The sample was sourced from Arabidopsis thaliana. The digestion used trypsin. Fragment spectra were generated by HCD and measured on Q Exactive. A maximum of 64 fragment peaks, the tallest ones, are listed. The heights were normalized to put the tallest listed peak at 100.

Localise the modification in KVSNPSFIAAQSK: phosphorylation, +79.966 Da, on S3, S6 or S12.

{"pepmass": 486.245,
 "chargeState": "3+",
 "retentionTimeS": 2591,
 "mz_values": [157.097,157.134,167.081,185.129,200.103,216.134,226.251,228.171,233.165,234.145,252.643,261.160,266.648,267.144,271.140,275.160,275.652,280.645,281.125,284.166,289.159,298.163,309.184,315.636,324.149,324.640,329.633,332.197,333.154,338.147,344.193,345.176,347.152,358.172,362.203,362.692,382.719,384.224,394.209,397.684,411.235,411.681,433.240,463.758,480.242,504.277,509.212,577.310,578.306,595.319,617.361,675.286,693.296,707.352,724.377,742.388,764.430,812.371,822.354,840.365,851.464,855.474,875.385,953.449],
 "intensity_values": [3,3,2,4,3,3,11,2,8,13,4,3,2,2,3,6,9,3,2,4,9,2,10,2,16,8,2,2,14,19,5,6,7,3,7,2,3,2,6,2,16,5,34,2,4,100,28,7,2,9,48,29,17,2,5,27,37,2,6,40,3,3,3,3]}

Compatible with b4 at 509.212 and y8 at 851.464: S3. Not compatible: S6. Judged by y5 at 504.277, y6 at 617.361 and b7 at 840.365, the fit is to S3 and not to S12. The site is S3, that is, KVS[+79.9663]NPSFIAAQSK.

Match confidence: 0.99
Fragment assignments:
504.277 → y5
617.361 → y6
840.365 → b7
764.430 → y7
433.240 → y4
675.286 → b6-H2O
509.212 → b4
742.388 → b7-H3PO4
338.147 → b6-H2O^2
693.296 → b6
411.235 → b4-H3PO4
234.145 → y2
309.184 → y6^2
595.319 → b6-H3PO4
233.165 → int. FI-CO
347.152 → b6^2
362.203 → y3
345.176 → y3-NH3
822.354 → b7-H2O
344.193 → y3-H2O
411.681 → b7-H2O^2
252.643 → y5^2
185.129 → int. IA
480.242 → prec-H2O^3
271.140 → int. AAQ
382.719 → y7^2
261.160 → int. FI
953.449 → b8
216.134 → y2-H2O
851.464 → y8
200.103 → int. AQ
855.474 → b8-H3PO4
157.134 → int. IA-CO
358.172 → int. AAQS
812.371 → a7
228.171 → b2
384.224 → int. IAAQ
298.163 → b6-H3PO4^2
332.197 → int. FIA
463.758 → b9-H3PO4^2